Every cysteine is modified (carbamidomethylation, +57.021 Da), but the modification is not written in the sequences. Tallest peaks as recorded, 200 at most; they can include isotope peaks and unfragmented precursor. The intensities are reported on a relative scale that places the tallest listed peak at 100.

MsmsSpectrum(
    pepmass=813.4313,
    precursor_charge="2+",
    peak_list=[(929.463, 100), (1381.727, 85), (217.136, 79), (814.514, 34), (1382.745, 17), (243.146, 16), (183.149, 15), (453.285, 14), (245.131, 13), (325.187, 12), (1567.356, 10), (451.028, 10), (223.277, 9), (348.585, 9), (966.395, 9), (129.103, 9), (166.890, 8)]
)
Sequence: MIPINKPQLGEEEK
ID confidence: uncertain, 60%
Not ruled out: nothing close
What each peak is: 929.463 = y8+, 1381.727 = y12+, 245.131 = b2+, 129.103 = y1-H2O+, 217.136 = a2+, 243.146 = internal NK, 325.187 = internal PIN, 453.285 = internal PINK

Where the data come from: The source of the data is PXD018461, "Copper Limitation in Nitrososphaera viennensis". Sample species: Nitrososphaera viennensis EN76. The sample: strain: EN76; material: cells; treatment: copper limitation (TETA chelator); time: 13 days; extract: TRIzol protein extract. The proteins had been digested by trypsin. Source instrument: Q Exactive Plus. Charge deconvolution was applied to those fragments whose charge was readable.